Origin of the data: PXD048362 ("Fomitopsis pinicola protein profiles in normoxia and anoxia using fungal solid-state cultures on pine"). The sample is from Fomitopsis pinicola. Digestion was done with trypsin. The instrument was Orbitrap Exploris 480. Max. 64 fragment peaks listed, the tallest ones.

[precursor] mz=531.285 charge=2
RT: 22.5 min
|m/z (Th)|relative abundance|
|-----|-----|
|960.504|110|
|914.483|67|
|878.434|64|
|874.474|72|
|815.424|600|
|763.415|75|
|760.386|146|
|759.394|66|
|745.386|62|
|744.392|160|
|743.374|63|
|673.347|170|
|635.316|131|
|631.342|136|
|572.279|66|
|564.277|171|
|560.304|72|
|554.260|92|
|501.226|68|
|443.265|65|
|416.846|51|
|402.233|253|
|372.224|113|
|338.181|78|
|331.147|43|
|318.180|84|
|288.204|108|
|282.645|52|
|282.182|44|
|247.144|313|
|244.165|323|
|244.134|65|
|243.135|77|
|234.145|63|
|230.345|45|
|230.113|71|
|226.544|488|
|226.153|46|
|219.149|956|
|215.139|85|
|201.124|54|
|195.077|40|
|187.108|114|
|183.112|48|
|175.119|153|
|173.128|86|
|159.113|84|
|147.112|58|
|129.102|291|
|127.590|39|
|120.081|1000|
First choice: FVAATEAGAPK (99%)
Chemical formula: C48H76N12O15
Monoisotopic mass: 1060.5553 Da
Explained intensity: 54%
Measured neutral mass: 1060.555 Da
Order not shown by the fragments: F1-V2, T5-E6, G8-A9
Interpreted peaks:
ion	m/z
y1	147.112
y2	244.165
y4	372.224
y5	443.265
y7	673.347
y8	744.392
y9	815.424
b2	247.144
b3	318.180
y1-H2O	129.102
y2-H2O	226.153
a2	219.149
imm F	120.081